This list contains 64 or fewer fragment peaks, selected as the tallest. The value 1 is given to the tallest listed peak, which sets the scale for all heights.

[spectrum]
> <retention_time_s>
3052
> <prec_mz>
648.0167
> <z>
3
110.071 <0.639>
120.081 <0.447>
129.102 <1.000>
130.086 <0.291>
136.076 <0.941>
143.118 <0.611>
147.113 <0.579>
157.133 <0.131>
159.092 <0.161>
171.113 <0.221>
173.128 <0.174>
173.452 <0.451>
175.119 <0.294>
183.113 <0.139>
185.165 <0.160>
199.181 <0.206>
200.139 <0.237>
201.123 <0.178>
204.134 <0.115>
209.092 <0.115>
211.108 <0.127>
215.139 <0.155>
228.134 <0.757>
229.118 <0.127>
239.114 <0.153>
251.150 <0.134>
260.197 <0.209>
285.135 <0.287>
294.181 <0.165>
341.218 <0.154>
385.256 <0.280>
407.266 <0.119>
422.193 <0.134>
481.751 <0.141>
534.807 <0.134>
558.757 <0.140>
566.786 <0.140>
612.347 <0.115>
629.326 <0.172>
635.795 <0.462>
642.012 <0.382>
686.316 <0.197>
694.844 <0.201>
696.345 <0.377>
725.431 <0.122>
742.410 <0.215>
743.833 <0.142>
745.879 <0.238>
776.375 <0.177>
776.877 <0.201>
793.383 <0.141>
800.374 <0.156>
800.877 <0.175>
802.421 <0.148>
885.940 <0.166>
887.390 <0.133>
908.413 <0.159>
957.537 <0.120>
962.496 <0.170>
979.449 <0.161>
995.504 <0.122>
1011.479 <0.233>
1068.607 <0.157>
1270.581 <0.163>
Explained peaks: 147.113 = y1 +K, 260.197 = y2 +I, 995.504 = y8, 566.786 = y9 2+ +H, 696.345 = y12 2+ +TSA, 745.879 = y13 2+ +V, 802.421 = y14 2+ +L, 129.102 = y1-H2O, 130.086 = y1-NH3, 209.092 = b2-NH3, 694.844 = b13-H2O 2+, 776.375 = b14-H2O 2+, 642.012 = precursor-H2O 3+, 110.071 = immonium H, 136.076 = immonium Y, 776.877 = b14-H2O 2+ isotope
Best candidate: QPILVTSAHNESEYLIK (confidence 0.90)
Modified residues: none | Formula: C87H140N22O28 | Calculated mass: 1941.0207 Da | Precursor error: +3.9 ppm | Explained intensity: 37% | Bonds covered: 7 of 16 | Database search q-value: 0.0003 | From protein: Sensory box/GGDEF domain protein (SMUL_1133, A0AA86AKY3) | Protein positions: 87-103 | Protein's organism: Sulfurospirillum multivorans | Measured neutral mass: 1941.028 Da | Residues the ladder does not order: Q1-I3, T6-A8, N10-L15

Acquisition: The study covers Sulfurospirillum multivorans and Sulfurospirillum cavolei NBRC 109482. The sample: material: cells; extract: crude extract, short SDS gel cleanup. Protein digestion was performed with trypsin. The measurements used Orbitrap Fusion as the mass spectrometer and HCD for fragmentation.